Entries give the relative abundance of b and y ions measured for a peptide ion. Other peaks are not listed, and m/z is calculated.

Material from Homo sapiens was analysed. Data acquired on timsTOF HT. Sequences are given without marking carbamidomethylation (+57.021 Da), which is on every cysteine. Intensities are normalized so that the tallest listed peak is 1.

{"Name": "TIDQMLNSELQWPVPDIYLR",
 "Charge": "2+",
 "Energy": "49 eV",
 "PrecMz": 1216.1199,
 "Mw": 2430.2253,
 "peaks": [[288.203, 0.433, "y2"], [451.266, 1.000, "y3"], [458.225, 0.388, "b4"], [564.350, 0.575, "y4"], [589.265, 0.873, "b5"], [679.377, 0.418, "y5"], [702.349, 0.963, "b6"], [776.430, 1.000, "y6"], [816.392, 0.604, "b7"], [875.499, 0.530, "y7"], [903.424, 0.403, "b8"], [972.551, 0.627, "y8"], [1032.467, 0.589, "b9"], [1158.631, 0.299, "y9"], [1273.609, 0.687, "b11"], [1286.689, 0.246, "y10"], [1399.773, 0.328, "y11"], [1459.689, 0.343, "b12"], [1655.810, 0.246, "b14"]]}

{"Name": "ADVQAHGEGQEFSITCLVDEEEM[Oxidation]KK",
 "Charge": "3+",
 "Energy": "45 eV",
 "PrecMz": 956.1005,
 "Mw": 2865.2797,
 "peaks": [[422.243, 0.504, "y3"], [551.286, 0.807, "y4"], [622.294, 0.487, "b6"], [635.278, 0.790, "b12²⁺"], [648.794, 0.311, "y10²⁺"], [678.794, 0.521, "b13²⁺"], [679.316, 0.277, "b7"], [680.328, 0.403, "y5"], [699.318, 0.739, "y11²⁺"], [785.860, 0.630, "b15²⁺"], [808.358, 0.353, "b8"], [809.371, 0.563, "y6"], [865.380, 0.344, "b9"], [865.876, 0.723, "b16²⁺"], [924.398, 1.000, "y7"], [993.438, 0.302, "b10"], [1023.466, 0.386, "y8"], [1094.493, 0.563, "y18²⁺"], [1122.481, 0.403, "b11"], [1123.004, 0.639, "y19²⁺"], [1136.550, 0.311, "y9"], [1191.533, 0.428, "y20²⁺"], [1227.052, 0.941, "y21²⁺"], [1269.549, 0.386, "b12"], [1296.581, 0.269, "y10"], [1356.582, 0.294, "b13"], [1397.629, 0.244, "y11"], [1510.713, 0.260, "y12"]]}

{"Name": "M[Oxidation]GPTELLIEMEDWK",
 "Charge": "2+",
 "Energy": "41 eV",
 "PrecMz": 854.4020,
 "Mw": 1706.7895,
 "peaks": [[205.064, 0.260, "b2"], [302.117, 0.104, "b3"], [333.192, 0.454, "y2"], [403.165, 0.188, "b4"], [448.219, 0.127, "y3"], [532.207, 0.754, "b5"], [577.262, 0.229, "y4"], [645.291, 0.401, "b6"], [708.302, 0.317, "y5"], [758.375, 0.380, "b7"], [837.345, 0.591, "y6"], [871.459, 0.419, "b8"], [950.429, 1.000, "y7"], [1000.502, 0.135, "b9"], [1063.513, 0.706, "y8"], [1131.542, 0.076, "b10"], [1176.597, 0.127, "y9"], [1260.585, 0.059, "b11"], [1305.640, 0.209, "y10"], [1375.612, 0.119, "b12"], [1406.687, 0.176, "y11"], [1503.740, 0.104, "y12"]]}

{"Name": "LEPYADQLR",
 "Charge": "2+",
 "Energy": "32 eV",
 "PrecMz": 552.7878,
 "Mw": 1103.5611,
 "peaks": [[243.134, 0.054, "b2"], [288.203, 0.022, "y2"], [340.187, 0.015, "b3"], [416.262, 0.254, "y3"], [503.250, 0.011, "b4"], [531.289, 0.222, "y4"], [574.287, 0.009, "b5"], [602.326, 0.682, "y5"], [765.389, 0.788, "y6"], [817.373, 0.007, "b7"], [862.442, 1.000, "y7"], [991.484, 0.029, "y8"]]}

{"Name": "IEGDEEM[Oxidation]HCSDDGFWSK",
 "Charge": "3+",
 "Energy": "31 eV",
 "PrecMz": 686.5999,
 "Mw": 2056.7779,
 "peaks": [[243.134, 0.372, "b2"], [300.155, 0.304, "b3"], [420.224, 0.283, "y3"], [567.293, 0.712, "y4"], [693.266, 0.419, "y11²⁺"], [739.341, 0.314, "y6"], [879.822, 0.304, "y14²⁺"], [908.333, 1.000, "y15²⁺"], [972.854, 0.639, "y16²⁺"], [1101.431, 0.183, "y9"], [1238.490, 0.183, "y10"]]}

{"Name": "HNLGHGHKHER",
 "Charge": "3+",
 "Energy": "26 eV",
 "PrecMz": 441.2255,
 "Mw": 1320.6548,
 "peaks": [[441.220, 0.521, "y3"], [441.228, 1.000, "b8²⁺"], [479.242, 0.827, "y8²⁺"], [535.784, 0.479, "y9²⁺"], [559.274, 0.579, "b5"], [569.315, 0.496, "y4"], [616.295, 0.479, "b6"], [706.374, 0.438, "y5"], [763.396, 0.694, "y6"], [957.476, 0.314, "y8"]]}